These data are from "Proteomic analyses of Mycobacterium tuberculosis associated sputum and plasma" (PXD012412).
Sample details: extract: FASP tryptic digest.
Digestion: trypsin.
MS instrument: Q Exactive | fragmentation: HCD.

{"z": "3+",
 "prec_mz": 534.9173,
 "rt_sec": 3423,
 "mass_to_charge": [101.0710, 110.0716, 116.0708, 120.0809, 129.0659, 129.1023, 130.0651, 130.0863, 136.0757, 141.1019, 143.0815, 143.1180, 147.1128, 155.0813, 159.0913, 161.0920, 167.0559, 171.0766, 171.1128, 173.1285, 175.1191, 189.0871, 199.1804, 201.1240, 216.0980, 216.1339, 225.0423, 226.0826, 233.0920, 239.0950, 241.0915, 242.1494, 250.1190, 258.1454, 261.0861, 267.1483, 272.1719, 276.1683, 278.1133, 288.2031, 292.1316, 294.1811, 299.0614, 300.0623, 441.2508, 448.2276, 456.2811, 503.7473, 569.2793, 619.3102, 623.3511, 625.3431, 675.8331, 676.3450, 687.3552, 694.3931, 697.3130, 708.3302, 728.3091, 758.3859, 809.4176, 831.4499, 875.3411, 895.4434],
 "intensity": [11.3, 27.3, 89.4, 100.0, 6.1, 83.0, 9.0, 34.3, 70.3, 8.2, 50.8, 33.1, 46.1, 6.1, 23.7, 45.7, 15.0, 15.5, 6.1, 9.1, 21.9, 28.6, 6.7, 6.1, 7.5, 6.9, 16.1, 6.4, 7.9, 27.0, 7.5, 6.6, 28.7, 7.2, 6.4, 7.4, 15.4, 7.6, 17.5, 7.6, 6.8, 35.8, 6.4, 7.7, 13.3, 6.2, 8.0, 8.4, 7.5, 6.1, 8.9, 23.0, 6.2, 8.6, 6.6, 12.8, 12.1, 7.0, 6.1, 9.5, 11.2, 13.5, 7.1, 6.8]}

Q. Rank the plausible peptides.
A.
#1 STNYNQHAM(ox)VFFK	secure

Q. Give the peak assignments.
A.
ion	m/z
immonium Q	101.07
immonium H	110.07
immonium F	120.08
y1-H2O	129.10
y1-NH3	130.09
immonium Y	136.08
y1	147.11
a2	161.09
b2-H2O	171.08
b2	189.09
y2-H2O	276.17
y2	294.18
y3	441.25
y7²⁺	448.23
y8-NH3²⁺	503.75
y9²⁺	569.28
y5-CH4SO	623.35
y5	687.36
y6-CH4SO	694.39
y6	758.39
y7-CH4SO	831.45
y7	895.44